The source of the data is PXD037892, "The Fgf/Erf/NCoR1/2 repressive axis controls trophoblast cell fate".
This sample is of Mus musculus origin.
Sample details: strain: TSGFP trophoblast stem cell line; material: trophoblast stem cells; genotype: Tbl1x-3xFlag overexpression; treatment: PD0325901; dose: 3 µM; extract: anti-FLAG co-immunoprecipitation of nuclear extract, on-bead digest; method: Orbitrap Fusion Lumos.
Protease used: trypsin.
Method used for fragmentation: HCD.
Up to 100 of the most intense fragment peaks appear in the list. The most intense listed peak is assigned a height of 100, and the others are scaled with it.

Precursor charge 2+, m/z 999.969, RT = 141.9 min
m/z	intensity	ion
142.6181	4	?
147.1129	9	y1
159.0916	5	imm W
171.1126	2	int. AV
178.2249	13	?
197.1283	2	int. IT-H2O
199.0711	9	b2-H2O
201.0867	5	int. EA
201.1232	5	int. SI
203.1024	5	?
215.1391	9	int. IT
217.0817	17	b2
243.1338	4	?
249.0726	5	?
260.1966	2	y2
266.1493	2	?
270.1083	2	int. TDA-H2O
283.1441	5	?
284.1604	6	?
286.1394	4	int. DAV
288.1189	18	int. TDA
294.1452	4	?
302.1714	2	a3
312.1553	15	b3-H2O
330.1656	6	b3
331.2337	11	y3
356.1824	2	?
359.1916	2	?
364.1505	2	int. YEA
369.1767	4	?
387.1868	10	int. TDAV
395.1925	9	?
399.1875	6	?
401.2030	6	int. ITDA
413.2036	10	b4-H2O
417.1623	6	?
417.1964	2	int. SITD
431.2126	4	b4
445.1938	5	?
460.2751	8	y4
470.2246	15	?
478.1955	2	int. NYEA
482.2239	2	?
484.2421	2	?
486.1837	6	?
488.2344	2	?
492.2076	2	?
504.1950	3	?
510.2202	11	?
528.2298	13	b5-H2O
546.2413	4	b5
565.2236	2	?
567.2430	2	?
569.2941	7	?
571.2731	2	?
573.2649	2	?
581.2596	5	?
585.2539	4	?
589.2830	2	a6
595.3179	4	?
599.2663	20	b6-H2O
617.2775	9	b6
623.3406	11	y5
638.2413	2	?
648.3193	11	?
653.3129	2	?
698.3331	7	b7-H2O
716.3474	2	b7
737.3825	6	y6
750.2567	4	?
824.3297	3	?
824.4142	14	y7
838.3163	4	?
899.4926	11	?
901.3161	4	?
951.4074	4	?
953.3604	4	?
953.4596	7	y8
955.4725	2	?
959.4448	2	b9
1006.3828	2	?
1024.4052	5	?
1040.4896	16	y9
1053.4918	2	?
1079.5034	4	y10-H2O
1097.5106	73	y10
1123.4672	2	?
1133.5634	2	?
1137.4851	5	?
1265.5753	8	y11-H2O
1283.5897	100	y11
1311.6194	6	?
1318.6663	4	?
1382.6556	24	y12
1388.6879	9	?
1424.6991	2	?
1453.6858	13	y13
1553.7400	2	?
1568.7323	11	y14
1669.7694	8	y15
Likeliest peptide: ESITDAVWGSESNYEAIK (99%)
Mods: none | Calculated monoisotopic mass: 1997.9218 Da | Explained intensity: 67% | Protein: Nuclear pore complex protein Nup133 (Nup133, Q8R0G9) | Protein's organism: Mus musculus | Stretches of unproven order: E1-S2